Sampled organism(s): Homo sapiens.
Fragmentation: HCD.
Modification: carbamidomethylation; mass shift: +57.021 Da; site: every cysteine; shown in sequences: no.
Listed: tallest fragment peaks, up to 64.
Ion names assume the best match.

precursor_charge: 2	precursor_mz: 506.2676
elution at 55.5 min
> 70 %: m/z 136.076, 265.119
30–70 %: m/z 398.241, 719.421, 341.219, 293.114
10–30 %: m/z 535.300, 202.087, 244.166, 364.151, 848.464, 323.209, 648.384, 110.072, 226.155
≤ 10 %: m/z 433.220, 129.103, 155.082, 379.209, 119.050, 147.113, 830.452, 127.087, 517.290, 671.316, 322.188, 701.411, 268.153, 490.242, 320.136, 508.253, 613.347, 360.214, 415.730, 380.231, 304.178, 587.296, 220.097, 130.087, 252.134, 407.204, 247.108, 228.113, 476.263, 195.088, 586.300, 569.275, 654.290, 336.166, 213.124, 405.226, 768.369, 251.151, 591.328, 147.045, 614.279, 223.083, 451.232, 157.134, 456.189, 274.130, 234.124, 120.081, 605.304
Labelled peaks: 110.072: Imm-H | 127.087: GP-CO internal | 129.103: y1-H2O+ | 130.087: y1-NH3+ | 136.076: Imm-Y | 147.113: y1+ | 155.082: GP internal | 195.088: HG internal | 226.155: y2-H2O+ | 244.166: y2+ | 251.151: LH internal | 252.134: GPP internal | 265.119: a2+ | 268.153: y5++ | 293.114: b2+ | 322.188: ALH internal | 323.209: y3-H2O+ | 341.219: y3+ | 360.214: y7++ | 364.151: b3+ | 379.209: ALHG internal | 380.231: y4-H2O+ | 398.241: y4+ | 405.226: LHGP internal | 415.730: y8-H2O++ | 451.232: EALH internal | 535.300: y5+ | 648.384: y6+ | 671.316: b6+ | 719.421: y7+ | 768.369: b7+ | 830.452: y8-H2O+ | 848.464: y8+
What it could be:
  YEALHGPPK [0.99]
Modified residues: none
Chemical formula: C47H70N12O13
Calculated monoisotopic mass: 1010.5185 Da
Share of listed intensity explained: 82%
Bonds covered: 8 of 8